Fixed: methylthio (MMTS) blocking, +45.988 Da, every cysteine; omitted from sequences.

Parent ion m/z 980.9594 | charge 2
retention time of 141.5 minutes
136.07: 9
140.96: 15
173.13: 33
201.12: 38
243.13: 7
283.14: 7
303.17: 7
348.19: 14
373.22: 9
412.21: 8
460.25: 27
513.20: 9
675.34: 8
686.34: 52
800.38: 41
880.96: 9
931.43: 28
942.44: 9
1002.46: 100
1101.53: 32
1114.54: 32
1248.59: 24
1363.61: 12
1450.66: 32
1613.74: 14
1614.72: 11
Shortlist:
  SIFYSDFVAMNPESPTR, probability 99%
Chemical formula: C88H129N21O28S
Monoisotopic mass: 1959.9037 Da
Share of listed intensity explained: 79%
Bond coverage: 12 of 16
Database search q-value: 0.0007
Protein match: Clustered mitochondria protein 1 (CLU1, Q03690)
Location: 403-419
Protein's organism: Saccharomyces cerevisiae
Neutral mass: 1959.904 Da
Termini: one end was not made by the enzyme
Order not shown by the fragments: S1-I2, P12-E13, P15-R17
Fragment assignments: 136.07 -> imm Y | 173.13 -> a2 | 201.12 -> b2 | 348.19 -> b3 | 373.22 -> y3 | 460.25 -> y4 | 686.34 -> y6 | 800.38 -> y7 | 931.43 -> y8 | 1002.46 -> y9 | 1101.53 -> y10 | 1248.59 -> y11 | 1363.61 -> y12 | 1450.66 -> y13 | 1613.74 -> y14

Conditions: This one is from Saccharomyces cerevisiae. Digested with trypsin. The peptides were measured on Q Exactive.